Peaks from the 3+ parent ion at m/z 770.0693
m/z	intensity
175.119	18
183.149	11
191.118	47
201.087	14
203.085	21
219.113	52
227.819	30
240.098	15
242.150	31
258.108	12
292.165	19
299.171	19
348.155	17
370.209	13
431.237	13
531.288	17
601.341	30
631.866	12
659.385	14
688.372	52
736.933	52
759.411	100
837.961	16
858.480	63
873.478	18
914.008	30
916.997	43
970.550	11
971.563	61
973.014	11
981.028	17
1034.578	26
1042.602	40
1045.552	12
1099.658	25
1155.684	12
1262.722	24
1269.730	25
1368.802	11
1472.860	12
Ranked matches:
1. FAEQSASDPIYKLVASGIANAR (99%)
Mods: none
Calculated monoisotopic mass: 2307.1859 Da
Precursor error: +0.1 ppm
Bonds covered: 15 of 21
Neutral mass: 2307.186 Da
Assignments:
175.119	18	y1
183.149	11	unassigned
191.118	47	a2
201.087	14	internal-AE
203.085	21	unassigned
219.113	52	b2
227.819	30	unassigned
240.098	15	internal-EQ-18
242.150	31	internal-GIA
258.108	12	internal-EQ
292.165	19	internal-YK
299.171	19	internal-IAN
348.155	17	b3
370.209	13	internal-IANA
431.237	13	y4
531.288	17	unassigned
601.341	30	y6
631.866	12	y12^2
659.385	14	unassigned
688.372	52	y7
736.933	52	y14^2
759.411	100	y8
837.961	16	y16^2
858.480	63	y9
873.478	18	y17^2
914.008	30	unassigned
916.997	43	y18^2
970.550	11	unassigned
971.563	61	y10
973.014	11	unassigned
981.028	17	y19^2
1034.578	26	unassigned
1042.602	40	unassigned
1045.552	12	y20^2
1099.658	25	y11
1155.684	12	unassigned
1262.722	24	y12
1269.730	25	unassigned
1368.802	11	unassigned
1472.860	12	y14

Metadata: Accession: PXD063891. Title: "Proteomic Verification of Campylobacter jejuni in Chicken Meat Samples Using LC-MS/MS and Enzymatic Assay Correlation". Conditions of this sample: material: bacterial colonies isolated from retail chicken meat; medium: selective agar, microaerobic, 37 °C; extract: whole-cell lysate, in-gel trypsin digest. Digestion: trypsin. Measured on Orbitrap Exploris 240.